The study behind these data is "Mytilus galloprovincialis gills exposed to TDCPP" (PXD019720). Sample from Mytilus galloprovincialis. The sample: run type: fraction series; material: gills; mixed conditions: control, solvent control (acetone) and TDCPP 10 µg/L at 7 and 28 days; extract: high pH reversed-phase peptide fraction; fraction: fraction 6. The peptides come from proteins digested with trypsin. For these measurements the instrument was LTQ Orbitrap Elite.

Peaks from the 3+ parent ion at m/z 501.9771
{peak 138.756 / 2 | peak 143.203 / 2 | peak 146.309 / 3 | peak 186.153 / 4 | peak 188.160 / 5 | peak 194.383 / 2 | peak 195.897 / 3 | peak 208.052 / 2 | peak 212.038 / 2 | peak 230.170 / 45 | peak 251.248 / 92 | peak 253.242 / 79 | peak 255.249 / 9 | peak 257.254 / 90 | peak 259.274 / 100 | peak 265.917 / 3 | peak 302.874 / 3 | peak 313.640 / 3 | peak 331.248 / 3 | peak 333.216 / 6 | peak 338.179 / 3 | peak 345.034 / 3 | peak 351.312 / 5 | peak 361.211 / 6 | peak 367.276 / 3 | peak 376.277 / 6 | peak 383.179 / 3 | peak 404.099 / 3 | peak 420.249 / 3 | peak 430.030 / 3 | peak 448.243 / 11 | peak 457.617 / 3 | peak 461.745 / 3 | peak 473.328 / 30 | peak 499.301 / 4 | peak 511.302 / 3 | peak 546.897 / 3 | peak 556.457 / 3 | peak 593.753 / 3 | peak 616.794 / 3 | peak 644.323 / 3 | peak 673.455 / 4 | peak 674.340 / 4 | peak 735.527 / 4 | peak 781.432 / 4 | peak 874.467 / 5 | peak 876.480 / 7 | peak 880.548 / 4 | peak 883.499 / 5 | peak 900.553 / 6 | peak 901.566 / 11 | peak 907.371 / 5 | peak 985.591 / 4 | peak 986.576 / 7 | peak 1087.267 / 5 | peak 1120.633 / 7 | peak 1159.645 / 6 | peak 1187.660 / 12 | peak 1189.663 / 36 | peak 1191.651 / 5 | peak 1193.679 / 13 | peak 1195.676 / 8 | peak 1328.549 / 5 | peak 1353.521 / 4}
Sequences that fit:
1) (tmt)-MSPEK(tmt)PK(tmt) 90%
Mods: a TMT 6/10/11-plex tag on the N-terminus, a TMT 6/10/11-plex tag on K5 and a TMT 6/10/11-plex tag on K7
Molecular formula: C59[13C]12H121N12[15N]3O17S
Error: -0.3 ppm
Precursor neutral mass: 1502.909 Da
Order not fixed by the main ion series: P3-E4
Fragment ions:
  230.170 whole tag
  473.328 y2
  448.243 b2
  333.216 a1
  361.211 b1
  376.277 y1
  674.340 b4
  420.249 a2